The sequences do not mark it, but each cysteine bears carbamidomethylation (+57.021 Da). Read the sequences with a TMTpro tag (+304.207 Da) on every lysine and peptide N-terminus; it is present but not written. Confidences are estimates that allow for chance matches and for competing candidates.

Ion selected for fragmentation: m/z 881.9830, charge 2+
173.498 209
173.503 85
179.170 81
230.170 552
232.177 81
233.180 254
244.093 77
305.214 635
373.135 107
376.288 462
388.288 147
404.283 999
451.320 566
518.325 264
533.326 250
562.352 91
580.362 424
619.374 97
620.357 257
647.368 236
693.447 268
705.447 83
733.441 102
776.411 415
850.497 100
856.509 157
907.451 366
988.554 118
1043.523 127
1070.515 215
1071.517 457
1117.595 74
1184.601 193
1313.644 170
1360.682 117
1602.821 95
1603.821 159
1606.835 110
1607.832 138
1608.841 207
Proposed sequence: VNEEMYIEK, probability 0.99
Monoisotopic mass: 1761.9468 Da
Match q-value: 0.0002
Order not fixed by the main ion series: none
Ion assignments: {"404.283": "b1", "305.214": "cleaved tag", "451.320": "y1", "376.288": "a1", "580.362": "y2", "776.411": "b4", "907.451": "b5", "693.447": "y3", "518.325": "b2", "647.368": "b3", "1070.515": "b6", "856.509": "y4", "373.135": "int NEE", "619.374": "a3", "562.352": "y2-H2O", "244.093": "int NE"}

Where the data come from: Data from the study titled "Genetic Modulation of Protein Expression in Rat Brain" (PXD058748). The specimen is from Rattus norvegicus. The sample: material: whole brain. Proteins were digested with trypsin. Instrument = Orbitrap Fusion; fragmentation = HCD.